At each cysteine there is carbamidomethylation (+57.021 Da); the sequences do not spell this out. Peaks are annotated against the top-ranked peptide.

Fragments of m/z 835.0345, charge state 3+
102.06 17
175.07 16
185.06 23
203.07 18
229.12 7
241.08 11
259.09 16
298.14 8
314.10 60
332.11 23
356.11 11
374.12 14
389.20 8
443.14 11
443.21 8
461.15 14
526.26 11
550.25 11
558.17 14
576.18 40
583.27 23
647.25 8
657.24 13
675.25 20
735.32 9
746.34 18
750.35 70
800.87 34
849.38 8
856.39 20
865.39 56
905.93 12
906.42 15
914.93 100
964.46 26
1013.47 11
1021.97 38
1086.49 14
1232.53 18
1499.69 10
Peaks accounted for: 389.20 (y3) | 526.26 (y4) | 1232.53 (y10) | 1499.69 (y13) | 750.35 (y13++) | 800.87 (y14++) | 865.39 (y15++) | 914.93 (y16++) | 964.46 (y17++) | 1021.97 (y18++) | 1086.49 (y19++) | 203.07 (b2) | 332.11 (b3) | 461.15 (b4) | 576.18 (b5) | 675.25 (b6) | 856.39 (y15-H2O++) | 905.93 (y16-H2O++) | 906.42 (y16-NH3++) | 1013.47 (y18-NH3++) | 185.06 (b2-H2O) | 314.10 (b3-H2O) | 443.14 (b4-H2O) | 558.17 (b5-H2O) | 657.24 (b6-H2O) | 175.07 (a2) | 647.25 (a6) | 229.12 (int VE) | 241.08 (int EE-H2O) | 259.09 (int EE) | 356.11 (int EED-H2O) | 374.12 (int EED) | 443.21 (int EDVV) | 102.06 (imm(E))
Sequences that fit: {"DSEEDVVETPAVSHDEHTHQEI": "99%"}
Modified residues: none
Monoisotopic mass: 2502.0783 Da
Share of listed intensity explained: 91%
Protein: Lipoamide acyltransferase component of branched-chain alpha-keto acid dehydrogenase complex, mitochondrial (DBT, P11182)
Position in protein: 145-166
Species: Homo sapiens
Precursor neutral mass: 2502.082 Da
Residues whose order the peaks leave open: D1-S2, P10-V12, S13-T18, Q20-I22

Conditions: Sample species: Homo sapiens. Sample details: clinical group: histologically normal; time: adult; material: adrenal gland; extract: basic reversed-phase peptide fractionation; method: basic reversed-phase fractionation, LTQ Orbitrap Velos; fraction: 31. The data were collected using HCD fragmentation.